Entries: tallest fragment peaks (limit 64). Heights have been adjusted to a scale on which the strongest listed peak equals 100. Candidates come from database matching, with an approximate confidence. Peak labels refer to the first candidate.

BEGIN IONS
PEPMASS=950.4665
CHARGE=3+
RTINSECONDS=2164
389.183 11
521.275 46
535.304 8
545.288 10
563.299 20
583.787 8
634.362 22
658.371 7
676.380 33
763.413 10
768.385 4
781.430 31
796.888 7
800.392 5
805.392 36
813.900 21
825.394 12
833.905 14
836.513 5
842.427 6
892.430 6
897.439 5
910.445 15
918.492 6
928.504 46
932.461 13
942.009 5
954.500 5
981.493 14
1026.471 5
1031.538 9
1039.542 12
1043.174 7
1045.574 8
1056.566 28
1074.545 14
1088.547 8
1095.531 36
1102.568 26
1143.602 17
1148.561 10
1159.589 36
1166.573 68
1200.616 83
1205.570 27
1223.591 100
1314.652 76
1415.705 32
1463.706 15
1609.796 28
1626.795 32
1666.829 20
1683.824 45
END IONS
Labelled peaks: 521.275: y4, 634.362: y5, 781.430: y6, 928.504: y7, 1056.566: y8, 1143.602: y9, 1200.616: y10, 1314.652: y11, 1415.705: y12, 1626.795: y14, 813.900: y14²⁺, 1683.824: y15, 842.427: y15²⁺, 563.299: b6, 676.380: b7, 763.413: b8, 910.445: b9, 981.493: b10, 1095.531: b11, 1166.573: b12, 583.787: b12²⁺, 1223.591: b13, 768.385: b16²⁺, 825.394: b17²⁺, 1039.542: y8-NH3, 1609.796: y14-NH3, 805.392: y14-NH3²⁺, 1666.829: y15-NH3, 833.905: y15-NH3²⁺, 545.288: b6-H2O, 658.371: b7-H2O, 892.430: b9-H2O, 1031.538: b11-CH4SO, 1102.568: b12-CH4SO, 1148.561: b12-H2O, 1159.589: b13-CH4SO, 1205.570: b13-H2O, 1026.471: b21-NH3²⁺, 535.304: a6
Hits:
- HTGPGILSM[Oxidation]ANAGPNTNGSQFFIC[Propionamide]TVK, probability 0.70
Observed mass: 2848.378 Da

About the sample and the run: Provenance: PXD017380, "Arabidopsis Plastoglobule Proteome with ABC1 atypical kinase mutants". Derived from Arabidopsis thaliana. The study asks how loss of ABC1 atypical kinases changes the protein composition of chloroplast plastoglobules and thylakoids in Arabidopsis. Wild type and null mutants abc1k1, abc1k3 and abc1k6 were grown on soil, and plastoglobule and thylakoid proteins were separated on two gels (biological replicates). Each lane was cut into gel slices and analysed by label-free LC-MS/MS. The digesting enzyme was trypsin. Note that the instrument was Q Exactive.